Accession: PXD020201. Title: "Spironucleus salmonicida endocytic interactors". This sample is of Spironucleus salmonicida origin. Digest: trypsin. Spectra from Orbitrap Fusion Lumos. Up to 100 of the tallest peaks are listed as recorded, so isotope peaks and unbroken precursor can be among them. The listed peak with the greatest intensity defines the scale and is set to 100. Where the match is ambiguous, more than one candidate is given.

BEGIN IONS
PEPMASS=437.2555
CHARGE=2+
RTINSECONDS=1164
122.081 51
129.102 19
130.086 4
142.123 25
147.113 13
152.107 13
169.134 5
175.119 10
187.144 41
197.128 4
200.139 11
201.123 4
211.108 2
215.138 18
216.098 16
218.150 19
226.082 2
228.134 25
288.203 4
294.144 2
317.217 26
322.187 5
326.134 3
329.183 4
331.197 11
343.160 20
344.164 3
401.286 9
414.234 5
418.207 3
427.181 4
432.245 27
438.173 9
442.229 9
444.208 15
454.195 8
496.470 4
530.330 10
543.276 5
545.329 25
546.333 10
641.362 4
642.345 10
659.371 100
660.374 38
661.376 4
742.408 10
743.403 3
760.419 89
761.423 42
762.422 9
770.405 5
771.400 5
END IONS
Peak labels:
y1 +K 147.113
y2 +A 218.150
y3 +V 317.217
y4 +D 432.245
y5 +L 545.329
y6 +N 659.371
y7 +T 760.419
b2 +LT 215.138
b3 +N 329.183
y1-H2O 129.102
y1-NH3 130.086
y2-H2O 200.139
y2-NH3 201.123
y4-H2O 414.234
y6-H2O 641.362
y6-NH3 642.345
y7-H2O 742.408
b2-H2O 197.128
a2 187.144
int TN 216.098
int NL 228.134
int NLD 343.160
int NLDV 442.229
int TNLD 444.208
int NLD iso1 344.164
y5 iso1 546.333
y6 iso1 660.374
y6 iso2 661.376
y7 iso1 761.423
y7 iso2 762.422
Possible sequences:
#1 LTNLDVAK | near certain, 99%
Modified residues: none
Elemental formula: C38H68N10O13
Precursor mass error: -0.3 ppm
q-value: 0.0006
Source protein: Chromodomain helicase-DNA-binding protein (SS50377_16913, V6LG44)
Location: 1657-1664
Taxon: Spironucleus salmonicida
Neutral mass: 872.496 Da
Residues the ladder does not order: none